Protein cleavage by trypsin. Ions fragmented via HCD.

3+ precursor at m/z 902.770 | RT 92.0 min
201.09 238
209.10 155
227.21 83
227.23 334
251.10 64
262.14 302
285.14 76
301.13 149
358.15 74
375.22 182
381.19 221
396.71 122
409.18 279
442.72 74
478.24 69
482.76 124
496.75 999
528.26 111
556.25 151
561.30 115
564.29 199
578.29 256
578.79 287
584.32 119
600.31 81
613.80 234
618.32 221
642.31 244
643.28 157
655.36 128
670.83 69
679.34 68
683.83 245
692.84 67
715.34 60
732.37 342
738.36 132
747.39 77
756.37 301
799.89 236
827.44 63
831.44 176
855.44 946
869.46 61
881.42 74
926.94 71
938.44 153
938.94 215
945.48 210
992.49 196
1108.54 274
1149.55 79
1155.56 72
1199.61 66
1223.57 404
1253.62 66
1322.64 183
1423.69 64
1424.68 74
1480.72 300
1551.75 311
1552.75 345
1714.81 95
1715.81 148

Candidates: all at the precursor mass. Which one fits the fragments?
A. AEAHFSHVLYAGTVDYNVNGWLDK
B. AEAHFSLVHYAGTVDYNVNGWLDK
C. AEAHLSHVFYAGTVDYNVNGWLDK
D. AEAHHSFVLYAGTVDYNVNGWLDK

B: AEAHFSLVHYAGTVDYNVNGWLDK.

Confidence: very high
What each peak is: 262.14 (y2), 375.22 (y3), 561.30 (y4), 618.32 (y5), 732.37 (y6), 831.44 (y7), 945.48 (y8), 1108.54 (y9), 1223.57 (y10), 1322.64 (y11), 1423.69 (y12), 1480.72 (y13), 1551.75 (y14), 1714.81 (y15), 1149.55 (y20 2+), 1253.62 (y22 2+), 201.09 (b2), 409.18 (b4), 556.25 (b5), 643.28 (b6), 756.37 (b7), 855.44 (b8), 992.49 (b9), 496.75 (b9 2+), 1155.56 (b10), 578.29 (b10 2+), 613.80 (b11 2+), 642.31 (b12 2+), 692.84 (b13 2+), 799.89 (b15 2+), 881.42 (b16 2+), 938.44 (b17 2+), 600.31 (y5-H2O), 715.34 (y6-NH3), 738.36 (b7-H2O), 683.83 (b13-H2O 2+), 381.19 (a4), 528.26 (a5), 827.44 (a8), 209.10 (AH internal), 285.14 (HF internal), 301.13 (HY internal), 358.15 (NGW internal), 578.79 (b10 2+ iso1), 938.94 (b17 2+ iso1), 1424.68 (y12 iso1), 1552.75 (y14 iso1), 1715.81 (y15 iso1)